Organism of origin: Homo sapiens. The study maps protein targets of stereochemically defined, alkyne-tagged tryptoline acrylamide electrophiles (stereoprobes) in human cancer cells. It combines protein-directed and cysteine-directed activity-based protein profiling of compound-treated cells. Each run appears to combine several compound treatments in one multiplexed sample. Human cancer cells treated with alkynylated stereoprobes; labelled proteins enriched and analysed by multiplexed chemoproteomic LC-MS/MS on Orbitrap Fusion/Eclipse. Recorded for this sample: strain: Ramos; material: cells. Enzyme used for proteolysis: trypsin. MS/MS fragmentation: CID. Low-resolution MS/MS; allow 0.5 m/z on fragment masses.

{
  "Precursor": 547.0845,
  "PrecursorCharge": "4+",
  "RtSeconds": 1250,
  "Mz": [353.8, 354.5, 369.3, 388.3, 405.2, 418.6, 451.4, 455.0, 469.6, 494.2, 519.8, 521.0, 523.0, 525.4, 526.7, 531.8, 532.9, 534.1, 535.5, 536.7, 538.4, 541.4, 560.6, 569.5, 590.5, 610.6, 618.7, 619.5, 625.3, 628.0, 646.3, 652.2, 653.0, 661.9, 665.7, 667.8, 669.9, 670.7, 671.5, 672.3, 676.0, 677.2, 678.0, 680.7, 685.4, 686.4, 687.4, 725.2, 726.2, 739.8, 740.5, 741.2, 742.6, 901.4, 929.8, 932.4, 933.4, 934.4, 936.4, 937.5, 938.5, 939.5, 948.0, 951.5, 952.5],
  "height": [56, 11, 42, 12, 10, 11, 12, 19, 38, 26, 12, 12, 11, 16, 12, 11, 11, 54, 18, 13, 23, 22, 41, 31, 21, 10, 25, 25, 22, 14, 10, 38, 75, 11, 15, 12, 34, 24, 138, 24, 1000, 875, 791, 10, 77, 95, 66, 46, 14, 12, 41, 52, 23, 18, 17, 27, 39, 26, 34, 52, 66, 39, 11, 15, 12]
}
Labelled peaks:
937.5,b3 +[TMTpro]-K[TMTpro]AE
569.5,b5++ +EA
676.0,b7++ +VN
740.5,b8++ +E
671.5,b10+++ +VK[TMTpro]
Proposed peptide: [TMTpro]-K[TMTpro]AEEAVNEVK[TMTpro]R [99%]
Modifications: a TMTpro tag on the N-terminus, a TMTpro tag on K1 and a TMTpro tag on K10
Monoisotopic mass: 2184.3048 Da
Cleavages seen: 5 of 10
Precursor neutral mass: 2184.309 Da